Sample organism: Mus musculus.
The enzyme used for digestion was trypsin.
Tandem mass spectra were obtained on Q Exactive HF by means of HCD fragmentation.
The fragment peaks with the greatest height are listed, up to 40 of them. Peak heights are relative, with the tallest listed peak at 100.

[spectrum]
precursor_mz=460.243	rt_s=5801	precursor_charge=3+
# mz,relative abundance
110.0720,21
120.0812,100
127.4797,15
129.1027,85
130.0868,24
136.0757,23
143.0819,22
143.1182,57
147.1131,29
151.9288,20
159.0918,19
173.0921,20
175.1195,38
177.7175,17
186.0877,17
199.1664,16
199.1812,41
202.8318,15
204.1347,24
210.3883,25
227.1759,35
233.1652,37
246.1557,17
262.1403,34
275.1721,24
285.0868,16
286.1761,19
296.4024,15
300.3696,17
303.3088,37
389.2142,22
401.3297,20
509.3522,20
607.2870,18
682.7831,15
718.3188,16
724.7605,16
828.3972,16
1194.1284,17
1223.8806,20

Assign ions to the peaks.
129.1027 y1-H2O, 199.1812 a2, 227.1759 b2, 147.1131 y1, 204.1347 y2, 275.1721 y3, 130.0868 y1-NH3, 389.2142 y4, 286.1761 int LAT, 607.2870 y6, 718.3188 y7-H2O

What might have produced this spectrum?
LLLATMESMNAGK
Confidence: 99%
Other candidates: none found